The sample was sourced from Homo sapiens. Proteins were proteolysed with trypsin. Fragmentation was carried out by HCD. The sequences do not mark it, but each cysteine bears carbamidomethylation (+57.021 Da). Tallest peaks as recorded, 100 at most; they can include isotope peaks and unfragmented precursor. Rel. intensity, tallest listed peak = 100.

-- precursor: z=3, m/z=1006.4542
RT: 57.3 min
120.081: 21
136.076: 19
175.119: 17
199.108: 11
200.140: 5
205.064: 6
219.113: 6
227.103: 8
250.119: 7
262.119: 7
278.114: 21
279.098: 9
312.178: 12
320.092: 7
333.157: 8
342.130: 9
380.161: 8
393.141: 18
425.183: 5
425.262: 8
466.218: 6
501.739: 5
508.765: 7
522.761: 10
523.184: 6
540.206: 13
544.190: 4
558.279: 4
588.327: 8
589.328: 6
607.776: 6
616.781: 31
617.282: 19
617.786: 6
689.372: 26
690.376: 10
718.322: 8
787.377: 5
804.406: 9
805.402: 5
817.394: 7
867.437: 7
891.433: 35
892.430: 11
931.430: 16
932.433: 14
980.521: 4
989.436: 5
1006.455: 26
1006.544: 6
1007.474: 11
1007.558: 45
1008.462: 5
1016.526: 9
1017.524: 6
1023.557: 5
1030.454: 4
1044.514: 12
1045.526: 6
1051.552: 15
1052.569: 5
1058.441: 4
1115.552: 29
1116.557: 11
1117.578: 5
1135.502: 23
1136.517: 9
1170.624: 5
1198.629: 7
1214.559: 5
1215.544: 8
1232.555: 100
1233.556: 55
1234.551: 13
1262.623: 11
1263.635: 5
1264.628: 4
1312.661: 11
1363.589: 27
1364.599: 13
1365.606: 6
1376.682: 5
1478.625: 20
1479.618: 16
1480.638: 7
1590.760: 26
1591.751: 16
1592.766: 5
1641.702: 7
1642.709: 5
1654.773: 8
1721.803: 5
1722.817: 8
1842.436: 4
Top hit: GM(ox)DIERVNIAFNYDMPEDSDTYLHR (0.99)
Modified residues: oxidation on M2
Molecular formula: C129H193N35O45S2
Monoisotopic mass: 3016.3331 Da
Error: +2.5 ppm
Intensity explained: 85%
Cleavages seen: 20 of 24
From protein: Spliceosome RNA helicase DDX39B (DDX39B, Q13838)
Location: 350-374
Species: Homo sapiens
Measured neutral mass: 3016.341 Da
Stretches of unproven order: G1-M2, I4-R6, E17-D18
Interpreted peaks: 120.081 -> immonium F, 136.076 -> immonium Y, 175.119 -> y1, 199.108 -> internal-PE-CO, 205.064 -> b2, 219.113 -> internal-AF, 227.103 -> internal-PE, 250.119 -> internal-NY-CO, 262.119 -> internal-FN, 278.114 -> internal-NY, 279.098 -> internal-YD, 312.178 -> y2, 320.092 -> b3, 333.157 -> internal-AFN, 342.130 -> internal-PED, 393.141 -> internal-NYD, 425.183 -> internal-FNY, 425.262 -> y3, 466.218 -> b8^2, 522.761 -> b9^2, 540.206 -> internal-FNYD, 544.190 -> internal-PEDSD, 558.279 -> b10^2, 588.327 -> y4, 589.328 -> y4+i, 607.776 -> y10-H2O^2, 616.781 -> y10^2, 617.282 -> y10^2+i, 617.786 -> y10^2+2i, 689.372 -> y5, 690.376 -> y5+i, 718.322 -> b6, 787.377 -> y6-NH3, 804.406 -> y6, 805.402 -> y6+i, 817.394 -> b7, 867.437 -> b8-CH4SO, 891.433 -> y7, 892.430 -> y7+i, 931.430 -> b8, 932.433 -> b8+i, 980.521 -> b9-CH4SO, 989.436 -> y8-NH3, 1006.455 -> p^3, 1016.526 -> a9, 1017.524 -> a9+i, 1044.514 -> b9, 1045.526 -> b9+i, 1051.552 -> b10-CH4SO, 1115.552 -> b10, 1116.557 -> b10+i, 1135.502 -> y9, 1198.629 -> b11-CH4SO, 1232.555 -> y10, 1233.556 -> y10+i, 1234.551 -> y10+2i, 1262.623 -> b11, 1263.635 -> b11+i, 1264.628 -> b11+2i, 1312.661 -> b12-CH4SO, 1363.589 -> y11, 1364.599 -> y11+i, 1365.606 -> y11+2i, 1478.625 -> y12, 1479.618 -> y12+i, 1590.760 -> b14-CH4SO, 1591.751 -> b14-CH4SO+i, 1592.766 -> b14-CH4SO+2i, 1641.702 -> y13, 1642.709 -> y13+i, 1721.803 -> b15-CH4SO, 1722.817 -> b15-CH4SO+i